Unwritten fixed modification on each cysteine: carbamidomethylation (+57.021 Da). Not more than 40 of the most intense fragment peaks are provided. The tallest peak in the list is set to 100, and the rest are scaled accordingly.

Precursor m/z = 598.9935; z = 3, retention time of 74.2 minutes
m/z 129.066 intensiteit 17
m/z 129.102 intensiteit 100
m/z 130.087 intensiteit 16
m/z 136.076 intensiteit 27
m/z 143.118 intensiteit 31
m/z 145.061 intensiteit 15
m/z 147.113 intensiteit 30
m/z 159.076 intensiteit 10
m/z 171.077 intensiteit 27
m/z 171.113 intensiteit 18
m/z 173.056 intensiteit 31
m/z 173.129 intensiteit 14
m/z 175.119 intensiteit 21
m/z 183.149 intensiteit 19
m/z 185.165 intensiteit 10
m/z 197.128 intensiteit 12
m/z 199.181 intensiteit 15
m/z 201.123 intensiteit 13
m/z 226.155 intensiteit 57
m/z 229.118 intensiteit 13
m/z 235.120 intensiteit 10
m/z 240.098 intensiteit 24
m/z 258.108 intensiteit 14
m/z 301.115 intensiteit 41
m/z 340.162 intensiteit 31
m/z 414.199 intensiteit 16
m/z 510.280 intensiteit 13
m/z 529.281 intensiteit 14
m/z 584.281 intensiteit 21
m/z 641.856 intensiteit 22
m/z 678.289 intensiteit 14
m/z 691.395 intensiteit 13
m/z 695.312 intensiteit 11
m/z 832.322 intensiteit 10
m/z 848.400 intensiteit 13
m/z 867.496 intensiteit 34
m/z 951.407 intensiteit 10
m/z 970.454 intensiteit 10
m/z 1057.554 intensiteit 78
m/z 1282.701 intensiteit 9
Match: [Carbamyl]-EQIVPKPEEEVAQKK
Match probability: 90%
Chemical formula: C78H131N21O27; Calculated mass: 1793.9523 Da; Precursor mass error: +3.5 ppm; From protein: Large ribosomal subunit protein uL22 (RPL17, P18621); Protein positions: 154-168; Taxon: Homo sapiens
Annotated peaks:
m/z 129.066 intensiteit 17 (unknown)
m/z 129.102 intensiteit 100 (y1-18)
m/z 130.087 intensiteit 16 (y1-17)
m/z 136.076 intensiteit 27 (unknown)
m/z 143.118 intensiteit 31 (unknown)
m/z 145.061 intensiteit 15 (a1)
m/z 147.113 intensiteit 30 (y1)
m/z 159.076 intensiteit 10 (unknown)
m/z 171.077 intensiteit 27 (unknown)
m/z 171.113 intensiteit 18 (unknown)
m/z 173.056 intensiteit 31 (b1)
m/z 173.129 intensiteit 14 (unknown)
m/z 175.119 intensiteit 21 (unknown)
m/z 183.149 intensiteit 19 (unknown)
m/z 185.165 intensiteit 10 (unknown)
m/z 197.128 intensiteit 12 (unknown)
m/z 199.181 intensiteit 15 (unknown)
m/z 201.123 intensiteit 13 (unknown)
m/z 226.155 intensiteit 57 (unknown)
m/z 229.118 intensiteit 13 (unknown)
m/z 235.120 intensiteit 10 (unknown)
m/z 240.098 intensiteit 24 (unknown)
m/z 258.108 intensiteit 14 (unknown)
m/z 301.115 intensiteit 41 (b2)
m/z 340.162 intensiteit 31 (unknown)
m/z 414.199 intensiteit 16 (b3)
m/z 510.280 intensiteit 13 (unknown)
m/z 529.281 intensiteit 14 (y9(2+))
m/z 584.281 intensiteit 21 (unknown)
m/z 641.856 intensiteit 22 (y11(2+))
m/z 678.289 intensiteit 14 (unknown)
m/z 691.395 intensiteit 13 (y12(2+))
m/z 695.312 intensiteit 11 (unknown)
m/z 832.322 intensiteit 10 (unknown)
m/z 848.400 intensiteit 13 (unknown)
m/z 867.496 intensiteit 34 (unknown)
m/z 951.407 intensiteit 10 (unknown)
m/z 970.454 intensiteit 10 (unknown)
m/z 1057.554 intensiteit 78 (y9)
m/z 1282.701 intensiteit 9 (y11)

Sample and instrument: The sample was prepared from Homo sapiens. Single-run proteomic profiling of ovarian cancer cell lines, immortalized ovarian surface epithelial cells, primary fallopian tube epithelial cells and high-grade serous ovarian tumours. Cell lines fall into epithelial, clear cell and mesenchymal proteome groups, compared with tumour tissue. Proteolytic enzyme: trypsin. Peptides were fragmented with HCD.